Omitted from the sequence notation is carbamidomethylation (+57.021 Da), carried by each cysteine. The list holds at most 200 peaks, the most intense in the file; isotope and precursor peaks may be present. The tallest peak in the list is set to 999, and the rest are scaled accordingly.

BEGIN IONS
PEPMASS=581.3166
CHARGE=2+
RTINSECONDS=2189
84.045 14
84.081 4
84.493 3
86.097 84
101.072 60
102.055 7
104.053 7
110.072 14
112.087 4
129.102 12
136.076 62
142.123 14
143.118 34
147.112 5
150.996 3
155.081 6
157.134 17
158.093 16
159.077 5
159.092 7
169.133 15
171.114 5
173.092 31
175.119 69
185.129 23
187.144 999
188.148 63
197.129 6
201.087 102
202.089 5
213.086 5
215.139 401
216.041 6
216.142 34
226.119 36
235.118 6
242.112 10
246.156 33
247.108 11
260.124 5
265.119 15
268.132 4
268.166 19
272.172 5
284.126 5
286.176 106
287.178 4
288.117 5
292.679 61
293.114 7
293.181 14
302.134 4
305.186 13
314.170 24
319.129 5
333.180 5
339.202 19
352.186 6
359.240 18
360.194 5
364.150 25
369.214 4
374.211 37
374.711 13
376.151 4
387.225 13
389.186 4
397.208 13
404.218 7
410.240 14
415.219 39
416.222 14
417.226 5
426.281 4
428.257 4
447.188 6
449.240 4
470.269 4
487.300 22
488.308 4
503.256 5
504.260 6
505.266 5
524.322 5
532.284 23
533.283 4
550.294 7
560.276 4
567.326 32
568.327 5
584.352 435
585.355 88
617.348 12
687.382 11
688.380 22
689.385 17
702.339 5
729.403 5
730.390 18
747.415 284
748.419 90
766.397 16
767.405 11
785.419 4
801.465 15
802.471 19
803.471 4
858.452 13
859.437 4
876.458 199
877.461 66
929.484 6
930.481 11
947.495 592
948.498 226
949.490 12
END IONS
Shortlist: {"TLAEYPQIAR": "99%"}
Modified residues: none; Error: -0.3 ppm; Organism: Frankia alni
Interpreted peaks:
84.05,imm. E-H2O
86.10,imm. L/I
101.07,imm. Q
102.06,imm. E
112.09,imm. R-NH3
136.08,imm. Y
157.13,LA-CO internal
158.09,y1-NH3+
173.09,AE-CO internal
175.12,y1+
185.13,LA internal
187.14,a2+
188.15,a2+ 13C
197.13,b2-H2O+
201.09,AE internal
202.09,AE internal 13C
215.14,b2+
216.14,b2+ 13C
226.12,PQ internal
246.16,y2+
265.12,EY-CO internal
268.17,b3-H2O+
286.18,b3+
287.18,b3+ 13C
292.68,y5++
293.11,EY internal
293.18,y5++ 13C
314.17,LAE internal
339.20,PQI internal
359.24,y3+
364.15,AEY internal
374.21,y6++
374.71,y6++ 13C
387.23,a4+
397.21,b4-H2O+
410.24,PQIA internal
415.22,b4+
470.27,y4-NH3+
487.30,y4+
488.31,y4+ 13C
560.28,b5-H2O+
567.33,y5-NH3+
568.33,y5-NH3+ 13C
584.35,y5+
585.36,y5+ 13C
730.39,y6-NH3+
747.42,y6+
748.42,y6+ 13C
858.45,y7-H2O+
859.44,y7-NH3+
876.46,y7+
877.46,y7+ 13C
929.48,y8-H2O+
947.50,y8+
948.50,y8+ 13C
Probable second peptide in the scan: TGTVLALSGPSR (2+, m/z 579.83): b2+ 159.08, b3+ 260.12, y4+ 416.22, y5+ 503.26, y7+ 687.38

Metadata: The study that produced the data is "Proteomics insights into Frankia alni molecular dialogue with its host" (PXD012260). The material is from Frankia alni ACN14a. enzyme=trypsin. Recorded on Q Exactive.